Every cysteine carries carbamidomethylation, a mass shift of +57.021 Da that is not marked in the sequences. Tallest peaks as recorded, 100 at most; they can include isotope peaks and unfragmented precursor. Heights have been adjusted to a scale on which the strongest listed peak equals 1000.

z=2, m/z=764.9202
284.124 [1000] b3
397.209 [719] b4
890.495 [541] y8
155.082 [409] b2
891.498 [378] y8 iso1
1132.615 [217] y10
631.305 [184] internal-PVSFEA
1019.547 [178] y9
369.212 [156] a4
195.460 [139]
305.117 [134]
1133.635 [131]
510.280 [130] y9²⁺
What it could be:
* PGELLEPVSFEAIK - 0.90
Modifications: none | Chemical formula: C71H113N15O22 | Calculated mass: 1527.8185 Da | Explained intensity: 91% | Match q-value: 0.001 | Protein: Pyruvate carboxylase (pyc, Q9KWU4) | Protein positions: 946-959 | Taxon: Bacillus subtilis | Neutral mass: 1527.826 Da | Order not shown by the fragments: P1-G2, P7-K14

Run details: The sample derives from Bacillus subtilis subsp. subtilis str. 168. Recorded for this sample: strain: 168; material: affinity pull-down eluate; extract: SDS-PAGE gel band, in-gel trypsin digest. Enzyme used for proteolysis: trypsin. MS/MS fragmentation: HCD.